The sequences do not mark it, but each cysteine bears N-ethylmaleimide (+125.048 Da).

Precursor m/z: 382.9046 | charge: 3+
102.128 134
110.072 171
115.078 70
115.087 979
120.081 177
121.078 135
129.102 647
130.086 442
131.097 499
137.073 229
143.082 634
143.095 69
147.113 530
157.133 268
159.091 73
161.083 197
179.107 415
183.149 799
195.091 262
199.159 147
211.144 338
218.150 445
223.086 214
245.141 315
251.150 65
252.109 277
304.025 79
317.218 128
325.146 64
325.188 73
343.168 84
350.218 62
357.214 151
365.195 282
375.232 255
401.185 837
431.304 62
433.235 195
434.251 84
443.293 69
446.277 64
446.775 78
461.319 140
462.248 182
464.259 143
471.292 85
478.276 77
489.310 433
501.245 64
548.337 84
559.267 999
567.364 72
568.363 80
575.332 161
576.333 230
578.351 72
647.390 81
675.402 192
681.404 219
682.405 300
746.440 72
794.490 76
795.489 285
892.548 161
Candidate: AALPLNHLVAK (prob. 99%)
Formula: C53H91N15O13
Precursor mass error: -0.1 ppm
Share of listed intensity explained: 35%
Species: Escherichia coli
Neutral mass: 1145.692 Da
Order taken from the database: H7-L8
Peak annotations:
ion	m/z
y1	147.11
y2	218.15
y3	317.22
y5	567.36
y6	681.40
y7	794.49
y8++	446.28
b2	143.08
y1-H2O	129.10
y1-NH3	130.09
a2	115.09
internal-PLN	325.19
internal-HLV	350.22
internal-LNH	365.20
internal-PLNH	462.25
internal-NHLV	464.26
internal-LNHL	478.28
internal-PLNHL	575.33
immonium H	110.07

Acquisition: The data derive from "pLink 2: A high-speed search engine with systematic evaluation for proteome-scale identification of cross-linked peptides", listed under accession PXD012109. Organism(s): Escherichia coli. The digesting enzyme was trypsin. The mass spectrometer used was Q Exactive, with HCD as the fragmentation method.